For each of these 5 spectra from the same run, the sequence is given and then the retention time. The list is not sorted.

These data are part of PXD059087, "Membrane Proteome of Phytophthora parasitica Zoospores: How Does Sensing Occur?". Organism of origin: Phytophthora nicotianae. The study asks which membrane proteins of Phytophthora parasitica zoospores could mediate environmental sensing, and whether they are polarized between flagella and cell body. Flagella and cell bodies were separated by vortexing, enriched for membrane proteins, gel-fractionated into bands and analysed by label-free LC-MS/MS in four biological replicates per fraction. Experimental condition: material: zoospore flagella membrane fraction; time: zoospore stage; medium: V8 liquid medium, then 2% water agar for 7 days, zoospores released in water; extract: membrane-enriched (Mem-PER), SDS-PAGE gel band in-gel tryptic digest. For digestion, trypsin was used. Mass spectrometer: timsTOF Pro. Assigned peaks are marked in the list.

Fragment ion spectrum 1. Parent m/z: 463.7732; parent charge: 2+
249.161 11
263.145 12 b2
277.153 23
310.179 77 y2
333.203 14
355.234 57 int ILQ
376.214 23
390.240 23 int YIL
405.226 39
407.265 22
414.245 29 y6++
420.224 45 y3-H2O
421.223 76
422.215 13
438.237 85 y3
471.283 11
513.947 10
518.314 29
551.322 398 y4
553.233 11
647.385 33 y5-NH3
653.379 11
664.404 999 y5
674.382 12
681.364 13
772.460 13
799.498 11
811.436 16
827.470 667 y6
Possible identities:
1. VYILQYK	firm, 98%
Eluted at 22.4 min

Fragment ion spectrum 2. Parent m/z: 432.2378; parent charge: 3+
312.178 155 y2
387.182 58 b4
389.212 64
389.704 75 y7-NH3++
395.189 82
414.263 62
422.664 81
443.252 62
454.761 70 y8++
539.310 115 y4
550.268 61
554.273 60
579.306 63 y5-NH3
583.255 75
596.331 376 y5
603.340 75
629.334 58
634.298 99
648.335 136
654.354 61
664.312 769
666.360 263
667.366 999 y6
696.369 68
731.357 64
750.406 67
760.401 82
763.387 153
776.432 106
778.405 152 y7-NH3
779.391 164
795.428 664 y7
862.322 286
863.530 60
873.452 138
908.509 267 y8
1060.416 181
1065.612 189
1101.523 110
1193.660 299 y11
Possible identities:
1. TEGVIQAGNLHR	firm, 99%
Eluted at 11.6 min

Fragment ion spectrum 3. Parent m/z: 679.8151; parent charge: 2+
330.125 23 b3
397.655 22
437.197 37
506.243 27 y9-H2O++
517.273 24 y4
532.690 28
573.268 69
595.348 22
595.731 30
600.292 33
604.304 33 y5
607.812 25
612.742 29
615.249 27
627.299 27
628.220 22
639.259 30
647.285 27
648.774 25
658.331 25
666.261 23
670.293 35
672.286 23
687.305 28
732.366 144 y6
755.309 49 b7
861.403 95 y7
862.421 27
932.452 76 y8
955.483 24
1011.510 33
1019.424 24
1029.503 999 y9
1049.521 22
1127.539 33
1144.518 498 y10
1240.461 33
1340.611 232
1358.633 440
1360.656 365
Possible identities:
1. DVDPAEQSDVQR	firm, 99%
Eluted at 11.0 min

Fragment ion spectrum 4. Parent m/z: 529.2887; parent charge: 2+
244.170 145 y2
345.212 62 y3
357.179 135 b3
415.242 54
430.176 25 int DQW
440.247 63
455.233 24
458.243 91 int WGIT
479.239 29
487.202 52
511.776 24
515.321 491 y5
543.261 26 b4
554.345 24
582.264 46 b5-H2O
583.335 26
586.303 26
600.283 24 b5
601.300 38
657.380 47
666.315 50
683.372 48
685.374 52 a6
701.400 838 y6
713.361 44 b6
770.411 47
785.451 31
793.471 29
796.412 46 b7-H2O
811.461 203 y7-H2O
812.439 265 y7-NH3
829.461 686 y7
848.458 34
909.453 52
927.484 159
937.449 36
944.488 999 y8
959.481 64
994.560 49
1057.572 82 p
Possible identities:
1. LDQWGITPK	firm, 99%
Eluted at 22.3 min

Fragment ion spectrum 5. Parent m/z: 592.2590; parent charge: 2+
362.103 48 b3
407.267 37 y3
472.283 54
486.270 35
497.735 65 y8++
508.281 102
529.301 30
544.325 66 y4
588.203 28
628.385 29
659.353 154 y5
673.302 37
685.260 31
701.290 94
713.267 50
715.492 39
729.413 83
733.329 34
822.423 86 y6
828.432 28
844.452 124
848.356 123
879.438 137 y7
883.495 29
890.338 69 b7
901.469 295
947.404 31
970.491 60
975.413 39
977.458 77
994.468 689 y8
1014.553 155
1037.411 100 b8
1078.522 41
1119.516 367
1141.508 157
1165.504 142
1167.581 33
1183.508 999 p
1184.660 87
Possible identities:
1. [+42.0106]-M[+15.9949]DGYDHLFK	firm, 99%
Eluted at 25.5 min